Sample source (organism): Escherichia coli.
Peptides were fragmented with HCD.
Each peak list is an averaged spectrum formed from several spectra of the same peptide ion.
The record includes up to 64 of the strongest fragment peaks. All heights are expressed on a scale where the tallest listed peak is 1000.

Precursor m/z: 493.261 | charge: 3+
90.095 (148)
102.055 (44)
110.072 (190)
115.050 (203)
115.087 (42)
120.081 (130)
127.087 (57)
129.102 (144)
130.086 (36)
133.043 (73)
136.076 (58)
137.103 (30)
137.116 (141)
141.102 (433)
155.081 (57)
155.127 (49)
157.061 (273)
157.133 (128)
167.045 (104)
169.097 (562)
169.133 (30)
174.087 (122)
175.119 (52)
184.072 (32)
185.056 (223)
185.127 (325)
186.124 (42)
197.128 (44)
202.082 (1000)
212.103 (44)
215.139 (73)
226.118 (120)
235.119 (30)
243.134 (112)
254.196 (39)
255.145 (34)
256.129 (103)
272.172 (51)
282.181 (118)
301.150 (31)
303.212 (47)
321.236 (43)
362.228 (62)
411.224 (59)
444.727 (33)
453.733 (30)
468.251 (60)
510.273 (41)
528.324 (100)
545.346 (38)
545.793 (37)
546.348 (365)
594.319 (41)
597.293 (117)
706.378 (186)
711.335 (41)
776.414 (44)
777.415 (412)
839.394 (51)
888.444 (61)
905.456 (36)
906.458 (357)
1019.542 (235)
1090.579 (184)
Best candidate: SNVPALEAC(cam)PQK(+8)R, 90%
Modifications: carbamidomethylation on C9 and a heavy SILAC label on K12 | Elemental formula: C55[13C]6H104N18[15N]2O20S | Intensity explained: 19% | Source protein: Small ribosomal subunit protein uS12 (rpsL, P0A7S3) | Position in protein: 19-31 | Organism: Escherichia coli | Order not shown by the fragments: S1-N2, P4-K12
Ions assigned: y1 = 175.119, b2 = 202.082, b3 = 301.150, b2-H2O = 184.072, b2-NH3 = 185.056, a2 = 174.087, Imm-E = 102.055, Imm-C(cam) = 133.043